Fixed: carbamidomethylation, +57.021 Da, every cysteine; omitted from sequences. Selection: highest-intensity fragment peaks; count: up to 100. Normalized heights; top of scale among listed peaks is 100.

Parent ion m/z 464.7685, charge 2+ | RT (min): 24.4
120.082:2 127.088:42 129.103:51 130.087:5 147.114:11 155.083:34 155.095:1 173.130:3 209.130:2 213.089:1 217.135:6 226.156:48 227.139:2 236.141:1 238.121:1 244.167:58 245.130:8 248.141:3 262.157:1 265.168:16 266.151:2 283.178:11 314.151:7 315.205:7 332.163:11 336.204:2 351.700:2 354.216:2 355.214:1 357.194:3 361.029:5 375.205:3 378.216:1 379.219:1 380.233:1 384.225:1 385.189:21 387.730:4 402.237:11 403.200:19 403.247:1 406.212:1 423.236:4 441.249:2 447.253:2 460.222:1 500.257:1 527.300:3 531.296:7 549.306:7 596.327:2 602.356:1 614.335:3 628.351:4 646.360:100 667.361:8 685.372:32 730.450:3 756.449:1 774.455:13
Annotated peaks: 147.114 -> y1+ +K, 244.167 -> y2+ +P, 315.205 -> y3+ +A, 402.237 -> y4+ +S, 549.306 -> y5+ +F, 646.360 -> y6+ +P, 774.455 -> y7+ +K, 387.730 -> y7++, 155.083 -> b2+ +GP, 283.178 -> b3+ +K, 380.233 -> b4+ +P, 527.300 -> b5+ +F, 614.335 -> b6+ +S, 685.372 -> b7+ +A, 129.103 -> y1-H2O+, 130.087 -> y1-NH3+, 226.156 -> y2-H2O+, 227.139 -> y2-NH3+, 384.225 -> y4-H2O+, 531.296 -> y5-H2O+, 628.351 -> y6-H2O+, 756.449 -> y7-H2O+, 379.219 -> y7-NH3++, 265.168 -> b3-H2O+, 266.151 -> b3-NH3+, 596.327 -> b6-H2O+, 667.361 -> b7-H2O+, 127.088 -> a2+, 217.135 -> internal PF-CO, 245.130 -> internal PF, 314.151 -> internal PFS-H2O, 332.163 -> internal PFS, 403.200 -> internal PFSA, 500.257 -> internal PFSAP, 120.082 -> F immonium
Proposed peptide: GPKPFSAPK
Est. probability: 99%
Precursor error: +5.0 ppm
Matched intensity: 88%
Order not fixed by the main ion series: G1-P2

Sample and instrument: Species sampled: Homo sapiens. The fragmentation method was HCD.